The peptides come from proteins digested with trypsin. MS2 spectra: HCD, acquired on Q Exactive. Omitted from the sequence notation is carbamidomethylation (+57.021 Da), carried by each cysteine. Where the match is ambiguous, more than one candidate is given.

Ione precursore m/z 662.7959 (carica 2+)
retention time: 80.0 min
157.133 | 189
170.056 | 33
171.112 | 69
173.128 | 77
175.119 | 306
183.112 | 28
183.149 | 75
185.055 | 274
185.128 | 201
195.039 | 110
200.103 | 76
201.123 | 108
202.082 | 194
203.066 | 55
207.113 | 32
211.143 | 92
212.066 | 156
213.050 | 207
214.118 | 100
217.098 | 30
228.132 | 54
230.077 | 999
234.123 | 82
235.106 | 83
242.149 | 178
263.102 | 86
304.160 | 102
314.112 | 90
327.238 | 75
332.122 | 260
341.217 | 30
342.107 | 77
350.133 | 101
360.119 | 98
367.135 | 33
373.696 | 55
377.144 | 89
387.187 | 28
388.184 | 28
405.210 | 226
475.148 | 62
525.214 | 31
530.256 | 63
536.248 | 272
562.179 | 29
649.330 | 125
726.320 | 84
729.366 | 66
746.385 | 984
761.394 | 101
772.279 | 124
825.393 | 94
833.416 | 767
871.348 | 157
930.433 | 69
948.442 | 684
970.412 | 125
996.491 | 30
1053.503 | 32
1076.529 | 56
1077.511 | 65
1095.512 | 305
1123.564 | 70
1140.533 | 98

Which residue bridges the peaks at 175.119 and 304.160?
The gap is 129.041, which matches glutamate (E), residue mass 129.043.

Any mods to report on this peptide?
None.

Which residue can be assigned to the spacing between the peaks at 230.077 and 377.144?
Peak-to-peak difference 147.067; matches phenylalanine (F), residue mass 147.068.

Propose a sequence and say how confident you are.
DNFDSPLMTER 99%

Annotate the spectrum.
175.119 y1, 183.149 int PL-CO, 185.055 int DS-H2O, 202.082 a2, 203.066 int DS, 211.143 int PL, 212.066 b2-H2O, 213.050 b2-NH3, 230.077 b2, 235.106 int FD-CO, 263.102 int FD, 304.160 y2, 332.122 int FDS-H2O, 350.133 int FDS, 360.119 b3-NH3, 373.696 y6²⁺, 377.144 b3, 388.184 y3-NH3, 405.210 y3, 475.148 b4-NH3, 536.248 y4, 562.179 b5-NH3, 649.330 y5, 746.385 y6, 833.416 y7, 930.433 y8-H2O, 948.442 y8, 1095.512 y9

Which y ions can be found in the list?
y1, y2, y3, y4, y5, y6, y7, y8 and y9.

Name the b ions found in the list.
b2 and b3.

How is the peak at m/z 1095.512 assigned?
The signal at m/z 1095.512 is annotated y9: the last 9 residues (FDSPLMTER), charge 1+.